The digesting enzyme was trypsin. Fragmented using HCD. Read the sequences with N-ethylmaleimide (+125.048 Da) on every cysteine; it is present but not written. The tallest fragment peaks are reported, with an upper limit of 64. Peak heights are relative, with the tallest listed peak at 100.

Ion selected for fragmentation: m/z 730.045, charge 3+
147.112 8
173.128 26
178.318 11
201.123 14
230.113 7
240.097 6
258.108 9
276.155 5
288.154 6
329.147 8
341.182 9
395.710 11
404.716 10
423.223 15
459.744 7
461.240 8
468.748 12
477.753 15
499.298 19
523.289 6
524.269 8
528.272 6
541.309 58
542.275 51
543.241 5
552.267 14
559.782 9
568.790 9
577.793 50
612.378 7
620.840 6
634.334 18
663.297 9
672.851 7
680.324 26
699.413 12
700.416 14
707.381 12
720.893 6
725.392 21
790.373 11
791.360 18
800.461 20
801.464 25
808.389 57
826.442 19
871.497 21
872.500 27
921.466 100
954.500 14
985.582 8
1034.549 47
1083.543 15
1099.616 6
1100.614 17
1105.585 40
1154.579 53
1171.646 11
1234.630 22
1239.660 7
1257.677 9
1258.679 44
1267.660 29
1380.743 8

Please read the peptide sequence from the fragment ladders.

For the precursor at m/z 730.045 in charge state 3+, the neutral mass is 2187.113 Da.

y ladder as read from the C-terminus, with water plus a proton (19.018) as the base:
y1 147.112: +128.094 = K
y2 276.155: +129.043 = E
y3 423.223: +147.068 = F
y4 552.267: +129.044 = E
y5 680.324: +128.057 = Q
y6 808.389: +128.065 = Q
y7 921.466: +113.077 = L/I
y8 1034.549: +113.083 = L/I
y9 1105.585: +71.036 = A
y10 1234.630: +129.045 = E
From the end of the y ladder to the whole peptide (MH+): 953.49 = a stretch of undetermined residues

b series (read from the N-terminus; start 1.007, a proton):
b(n) 541.309: +540.302 = a stretch of undetermined residues
b(n) 725.392: +184.083 = a gap that fits P + S (order open)
b(n) 826.442: +101.050 = T
b(n) 954.500: +128.058 = Q
b(n) 1083.543: +129.043 = E
b(n) 1154.579: +71.036 = A
b(n) 1267.660: +113.081 = L/I
b(n) 1380.743: +113.083 = L/I

Combined: {540.302}{184.083}TQEALLQQEFEK. These steps give only the mass of each gap. Any L could be I.

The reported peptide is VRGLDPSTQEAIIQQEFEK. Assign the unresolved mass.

The gap of 540.302 is VRGLD, calculated 540.302.
The gap of 184.083 is PS, calculated 184.085.
Calculated mass 2187.117 Da; observed 2187.113 Da.

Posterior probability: 99%
Annotation: 147.112: y1, 230.113: int. TQ, 240.097: int. QE-H2O, 258.108: int. QE, 276.155: y2, 329.147: int. QEA, 404.716: b8-H2O^2, 423.223: y3, 461.240: y7^2, 468.748: b9-H2O^2, 477.753: b9^2, 541.309: b5, 542.275: b10^2, 543.241: int. PSTQE, 552.267: y4, 568.790: b11-H2O^2, 577.793: b11^2, 634.334: b12^2, 663.297: y5-NH3, 680.324: y5, 707.381: b7-H2O, 725.392: b7, 790.373: y6-H2O, 791.360: y6-NH3, 808.389: y6, 826.442: b8, 921.466: y7, 954.500: b9, 1034.549: y8, 1083.543: b10, 1105.585: y9, 1154.579: b11, 1234.630: y10, 1239.660: a12, 1267.660: b12, 1380.743: b13